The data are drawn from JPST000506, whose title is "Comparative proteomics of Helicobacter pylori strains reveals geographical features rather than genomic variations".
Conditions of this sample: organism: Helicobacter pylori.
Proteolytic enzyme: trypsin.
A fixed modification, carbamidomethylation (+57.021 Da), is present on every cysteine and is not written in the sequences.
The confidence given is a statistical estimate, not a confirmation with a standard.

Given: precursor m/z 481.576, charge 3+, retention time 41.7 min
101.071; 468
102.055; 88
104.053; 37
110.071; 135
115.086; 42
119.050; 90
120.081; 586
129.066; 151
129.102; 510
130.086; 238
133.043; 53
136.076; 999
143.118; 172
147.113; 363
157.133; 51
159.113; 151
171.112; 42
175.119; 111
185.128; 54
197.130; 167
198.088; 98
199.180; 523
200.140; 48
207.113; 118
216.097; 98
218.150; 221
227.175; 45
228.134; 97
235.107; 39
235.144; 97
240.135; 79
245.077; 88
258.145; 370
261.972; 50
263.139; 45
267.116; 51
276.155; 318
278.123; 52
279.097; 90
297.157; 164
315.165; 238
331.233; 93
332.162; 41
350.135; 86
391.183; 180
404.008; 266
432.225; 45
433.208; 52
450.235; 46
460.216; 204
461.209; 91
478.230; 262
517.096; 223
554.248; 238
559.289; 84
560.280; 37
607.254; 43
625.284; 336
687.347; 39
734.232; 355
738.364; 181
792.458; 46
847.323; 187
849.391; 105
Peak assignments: a(1) 101.07; Imm-E 102.06; y(1)-H2O 129.10; y(1)-NH3 130.09; Imm-Y 136.08; y(1) 147.11; internal-LA-CO 157.13; internal-LA 185.13; b(2)-H2O 198.09; internal-VQ-CO 200.14; internal-AY-CO 207.11; b(2) 216.10; internal-VQ 228.13; internal-AY 235.11; internal-VY-CO 235.14; internal-DE 245.08; y(2)-H2O 258.15; internal-VY 263.14; y(2) 276.16; internal-YD 279.10; b(3)-H2O 297.16; b(3) 315.17; internal-AYD 350.14; y(3) 391.18; a(4) 450.24; b(4)-H2O 460.22; b(4)-NH3 461.21; b(4) 478.23; y(4) 554.25; b(5)-H2O 559.29; b(5)-NH3 560.28; y(5) 625.28; b(6)-H2O 687.35; y(6) 738.36; y(7)-NH3 849.39
Suggested sequence: QSVYVQLAYDEK (0.99)
Calculated mass: 1441.7089 Da
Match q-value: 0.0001
From protein: Small ribosomal subunit protein uS8 (rpsH, P66621)
Taxon: Helicobacter pylori
Stretches of unproven order: Q1-S2, V5-Q6